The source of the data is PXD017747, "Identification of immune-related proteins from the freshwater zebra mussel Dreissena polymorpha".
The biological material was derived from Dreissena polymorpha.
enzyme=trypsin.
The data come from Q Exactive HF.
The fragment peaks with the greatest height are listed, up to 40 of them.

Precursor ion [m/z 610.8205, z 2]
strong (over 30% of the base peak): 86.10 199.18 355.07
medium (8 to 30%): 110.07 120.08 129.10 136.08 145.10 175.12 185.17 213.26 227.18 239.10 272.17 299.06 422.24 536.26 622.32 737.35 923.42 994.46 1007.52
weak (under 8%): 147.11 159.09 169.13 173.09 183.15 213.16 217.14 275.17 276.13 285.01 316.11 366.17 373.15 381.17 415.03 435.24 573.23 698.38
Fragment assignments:
86.10: imm. L/I
120.08: imm. F
129.10: y1-H2O
147.11: y1
159.09: imm. W
199.18: a2
227.18: b2
275.17: y2
276.13: int FQ
316.11: int DAE
373.15: int AWD
422.24: y3
622.32: y5
737.35: y6
923.42: y7
994.46: y8
Leading candidate: IIAWDAEFQK, firm, 99%
Mods: none
Chemical formula: C58H85N13O16
Theoretical neutral mass: 1219.6237 Da
Mass error: +2.2 ppm
Share of listed intensity explained: 59%
Residues whose order the peaks leave open: A6-E7